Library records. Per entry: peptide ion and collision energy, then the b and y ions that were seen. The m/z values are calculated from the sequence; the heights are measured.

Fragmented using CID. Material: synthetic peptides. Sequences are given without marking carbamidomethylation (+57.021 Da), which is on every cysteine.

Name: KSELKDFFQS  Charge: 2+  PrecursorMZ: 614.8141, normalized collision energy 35
216.134 | 220 = b2;
234.108 | 180 = y2;
345.177 | 120 = b3;
381.177 | 60 = y3;
386.187 | 20 = y6++;
458.261 | 440 = b4;
498.263 | 100 = b8++;
507.251 | 100 = y8++;
528.245 | 140 = y4;
550.767 | 20 = y9++;
562.293 | 999 = b9++;
586.356 | 400 = b5;
643.272 | 40 = y5;
701.383 | 220 = b6;
771.367 | 220 = y6;
848.451 | 240 = b7;
884.451 | 240 = y7;
995.520 | 639 = b8;
1013.494 | 180 = y8;
1100.526 | 719 = y9

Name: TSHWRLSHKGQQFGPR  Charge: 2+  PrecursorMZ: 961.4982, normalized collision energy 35
326.146 | 111 = b3;
329.193 | 74 = y3;
459.251 | 74 = y8++;
476.262 | 111 = y4;
512.225 | 148 = b4;
604.320 | 111 = y5;
627.839 | 37 = y11++;
668.326 | 407 = b5;
705.889 | 148 = y12++;
723.871 | 148 = b12++;
732.379 | 148 = y6;
781.410 | 259 = b6;
789.400 | 925 = y7;
797.405 | 222 = b13++;
798.929 | 333 = y13++;
825.916 | 296 = b14++;
867.458 | 444 = y14++;
868.442 | 222 = b7;
874.442 | 222 = b15++;
910.974 | 259 = y15++;
917.495 | 629 = y8;
1005.501 | 333 = b8;
1054.554 | 555 = y9;
1133.596 | 555 = b9;
1141.586 | 777 = y10;
1190.618 | 111 = b10;
1254.670 | 999 = y11;
1318.676 | 148 = b11;
1446.735 | 148 = b12;
1593.803 | 111 = b13;
1650.825 | 111 = b14;
1747.878 | 74 = b15

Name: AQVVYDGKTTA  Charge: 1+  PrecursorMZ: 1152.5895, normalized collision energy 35
398.240 | 50 = b4;
420.245 | 20 = y4;
477.267 | 180 = y5;
561.303 | 100 = b5;
592.294 | 130 = y6;
676.330 | 160 = b6;
733.352 | 150 = b7;
755.357 | 250 = y7;
854.425 | 180 = y8;
861.446 | 360 = b8;
953.494 | 130 = y9;
962.494 | 999 = b9;
1063.542 | 589 = b10;
1081.552 | 40 = y10

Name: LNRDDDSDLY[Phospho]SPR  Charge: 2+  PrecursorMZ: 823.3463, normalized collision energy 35
272.172 | 70 = y2;
359.204 | 120 = y3;
384.235 | 60 = b3;
408.678 | 10 = b7++;
415.676 | 30 = y6++;
459.192 | 10 = y7++;
466.191 | 10 = b8++;
499.262 | 140 = b4;
516.705 | 40 = y8++;
522.733 | 30 = b9++;
574.219 | 40 = y9++;
602.233 | 120 = y4;
614.289 | 400 = b5;
631.732 | 50 = y10++;
644.248 | 50 = b10++;
687.764 | 40 = b11++;
709.783 | 220 = y11++;
715.317 | 849 = y5;
729.316 | 999 = b6;
736.290 | 70 = b12++;
766.804 | 190 = y12++;
816.348 | 40 = b7;
830.344 | 40 = y6;
917.376 | 929 = y7;
931.375 | 709 = b8;
1032.403 | 360 = y8;
1044.459 | 90 = b9;
1147.430 | 180 = y9;
1262.457 | 80 = y10;
1287.489 | 120 = b10;
1374.521 | 60 = b11;
1418.558 | 20 = y11;
1471.574 | 70 = b12

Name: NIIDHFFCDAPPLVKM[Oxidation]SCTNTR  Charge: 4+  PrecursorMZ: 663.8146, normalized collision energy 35
228.134 | 20 = b2;
473.908 | 400 = y12+++;
524.239 | 30 = b8++;
556.763 | 10 = y9++;
581.753 | 40 = b9++;
589.968 | 30 = b15+++;
593.304 | 20 = b5;
613.305 | 20 = y10++;
617.271 | 140 = b10++;
638.295 | 30 = y16+++;
651.288 | 60 = y5;
710.358 | 310 = y12++;
714.324 | 10 = b12++;
721.334 | 40 = b18+++;
733.004 | 20 = y18+++;
738.320 | 10 = y6;
745.876 | 30 = y13++;
771.347 | 60 = y19+++;
803.390 | 110 = y14++;
809.041 | 999 = y20+++;
846.736 | 10 = y21+++;
883.405 | 30 = y15++;
884.448 | 10 = b15++;
885.355 | 10 = y7;
887.441 | 20 = b7;
956.939 | 10 = y16++;
957.966 | 10 = b16++;
1233.536 | 60 = b10

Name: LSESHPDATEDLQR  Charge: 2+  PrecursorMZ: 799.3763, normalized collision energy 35
416.262 | 100 = y3;
417.198 | 20 = b4;
522.751 | 20 = y9++;
531.289 | 40 = y4;
554.257 | 180 = b5;
591.281 | 50 = y10++;
591.749 | 20 = b11++;
634.797 | 90 = y11++;
660.331 | 20 = y5;
699.318 | 50 = y12++;
742.834 | 60 = y13++;
761.379 | 40 = y6;
766.337 | 50 = b7;
832.416 | 130 = y7;
837.374 | 20 = b8;
947.443 | 40 = y8;
1044.496 | 999 = y9;
1067.464 | 30 = b10;
1181.555 | 40 = y10;
1182.491 | 110 = b11;
1268.587 | 20 = y11;
1423.634 | 20 = b13

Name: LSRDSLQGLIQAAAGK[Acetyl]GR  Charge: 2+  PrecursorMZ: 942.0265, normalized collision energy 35
357.224 | 70 = b3;
402.246 | 20 = y3;
459.267 | 120 = y4;
472.251 | 390 = b4;
513.806 | 30 = y10++;
530.305 | 150 = y5;
542.317 | 50 = y11++;
559.283 | 50 = b5;
601.342 | 170 = y6;
641.859 | 20 = b12++;
672.367 | 340 = b6;
677.378 | 10 = b13++;
706.404 | 10 = y14++;
712.896 | 40 = b14++;
741.407 | 20 = b15++;
763.918 | 20 = y15++;
800.426 | 569 = b7;
826.460 | 30 = b16++;
841.968 | 180 = y16++;
854.971 | 30 = b17++;
857.448 | 130 = b8;
885.484 | 150 = y17++;
913.521 | 420 = y9;
970.532 | 210 = b9;
1026.605 | 160 = y10;
1083.627 | 999 = y11;
1211.686 | 519 = y12;
1282.711 | 170 = b12;
1324.770 | 170 = y13;
1353.749 | 230 = b13;
1411.802 | 989 = y14;
1424.786 | 210 = b14;
1481.807 | 80 = b15;
1526.828 | 240 = y15;
1651.913 | 40 = b16;
1708.934 | 160 = b17

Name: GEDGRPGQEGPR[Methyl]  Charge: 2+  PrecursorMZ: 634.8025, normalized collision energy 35
329.169 | 10 = y6++;
343.209 | 160 = y3;
377.696 | 40 = y7++;
455.746 | 20 = y8++;
472.251 | 20 = y4;
484.257 | 999 = y9++;
515.221 | 110 = b5;
541.771 | 280 = y10++;
600.310 | 10 = y5;
612.274 | 30 = b6;
657.331 | 10 = y6;
669.295 | 10 = b7;
754.384 | 300 = y7;
797.354 | 20 = b8;
926.396 | 230 = b9;
983.418 | 30 = b10